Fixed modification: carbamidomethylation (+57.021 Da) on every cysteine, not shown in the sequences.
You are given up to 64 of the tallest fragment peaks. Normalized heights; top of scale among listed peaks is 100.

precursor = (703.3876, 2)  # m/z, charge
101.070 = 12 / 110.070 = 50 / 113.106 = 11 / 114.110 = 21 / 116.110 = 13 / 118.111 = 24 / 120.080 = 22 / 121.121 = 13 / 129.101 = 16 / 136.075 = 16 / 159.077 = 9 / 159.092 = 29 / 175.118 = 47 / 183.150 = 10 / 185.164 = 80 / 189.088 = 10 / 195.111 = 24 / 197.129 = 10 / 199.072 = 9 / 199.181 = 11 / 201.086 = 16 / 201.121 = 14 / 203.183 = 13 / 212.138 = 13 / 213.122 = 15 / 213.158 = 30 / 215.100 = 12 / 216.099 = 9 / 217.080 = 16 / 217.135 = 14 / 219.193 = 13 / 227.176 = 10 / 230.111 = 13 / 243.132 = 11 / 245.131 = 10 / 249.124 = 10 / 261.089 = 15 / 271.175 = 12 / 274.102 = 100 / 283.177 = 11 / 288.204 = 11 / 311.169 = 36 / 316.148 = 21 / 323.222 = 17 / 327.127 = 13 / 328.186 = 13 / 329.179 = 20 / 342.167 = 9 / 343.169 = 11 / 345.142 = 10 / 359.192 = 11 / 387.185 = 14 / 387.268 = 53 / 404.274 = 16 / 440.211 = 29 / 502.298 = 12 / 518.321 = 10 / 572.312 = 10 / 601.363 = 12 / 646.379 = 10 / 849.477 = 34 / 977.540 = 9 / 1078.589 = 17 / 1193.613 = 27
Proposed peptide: LVDTQFTVDVLR (99%)
Elemental formula: C63H104N16O20 | Monoisotopic mass: 1404.7613 Da | Error: -0.4 ppm | Explained intensity: 36% | Observed mass: 1404.761 Da | Specificity: one end was not made by the enzyme
Peak labels:
* 175.118 = y1+
* 288.204 = y2+
* 387.268 = y3+
* 502.298 = y4+
* 601.363 = y5+
* 849.477 = y7+
* 977.540 = y8+
* 1078.589 = y9+
* 1193.613 = y10+
* 213.158 = b2+
* 328.186 = b3+
* 271.175 = y2-NH3+
* 185.164 = a2+
* 316.148 = int VDT
* 327.127 = int DTQ-H2O
* 345.142 = int DTQ
* 101.070 = immonium Q
* 120.080 = immonium F

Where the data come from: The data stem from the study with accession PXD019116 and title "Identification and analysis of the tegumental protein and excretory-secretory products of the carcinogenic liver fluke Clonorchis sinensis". The study's record names Rattus norvegicus and Clonorchis sinensis. Proteins in urea lysis buffer were acetone precipitated, reduced, alkylated and trypsin digested, then desalted on Strata X SPE. NanoLC (EASY-nLC 1000, C18) coupled to an LTQ Orbitrap Elite, data-dependent top-20 HCD. Sample details: time: adult stage. The digestion used trypsin. Instrument used: LTQ Orbitrap Elite.